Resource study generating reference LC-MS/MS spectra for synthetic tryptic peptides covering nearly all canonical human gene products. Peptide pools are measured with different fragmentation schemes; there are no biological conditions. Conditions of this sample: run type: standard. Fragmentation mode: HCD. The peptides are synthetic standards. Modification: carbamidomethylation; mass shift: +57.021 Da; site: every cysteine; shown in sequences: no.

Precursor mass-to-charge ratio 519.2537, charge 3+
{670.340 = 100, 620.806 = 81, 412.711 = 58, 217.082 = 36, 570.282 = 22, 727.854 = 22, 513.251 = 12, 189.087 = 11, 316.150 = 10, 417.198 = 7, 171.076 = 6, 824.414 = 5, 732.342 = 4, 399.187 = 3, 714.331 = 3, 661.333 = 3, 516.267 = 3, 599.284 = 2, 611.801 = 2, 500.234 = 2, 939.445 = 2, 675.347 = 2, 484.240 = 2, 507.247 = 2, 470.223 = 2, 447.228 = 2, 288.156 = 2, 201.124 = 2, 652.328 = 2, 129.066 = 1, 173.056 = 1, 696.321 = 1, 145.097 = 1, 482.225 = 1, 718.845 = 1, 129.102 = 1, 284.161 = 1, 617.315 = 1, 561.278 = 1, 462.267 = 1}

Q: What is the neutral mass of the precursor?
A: (m/z − 1.00728) × 3 = 1554.739 Da.

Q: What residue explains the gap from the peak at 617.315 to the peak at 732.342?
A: A residue mass of 115.027, that of aspartate (D), matches the observed gap of 115.027.

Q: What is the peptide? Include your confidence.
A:
1. TDVTTVDPKDSYSK (0.99)

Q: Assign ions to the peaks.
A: y12++ 670.340; y11++ 620.806; y7++ 412.711; b2+ 217.082; y10++ 570.282; y13++ 727.854; p-H2O+++ 513.251; a2+ 189.087; b3+ 316.150; b4+ 417.198; y7+ 824.414; b7+ 732.342; b4-H2O+ 399.187; b7-H2O+ 714.331; y12-H2O++ 661.333; y11-H2O++ 611.801; b5-H2O+ 500.234; y8+ 939.445; y4+ 484.240; y8++ 470.223; y12+++ 447.228; a3+ 288.156; internal VT 201.124; b13-H2O++ 696.321; y13-H2O++ 718.845; y1-H2O+ 129.102; b6+ 617.315; y10-H2O++ 561.278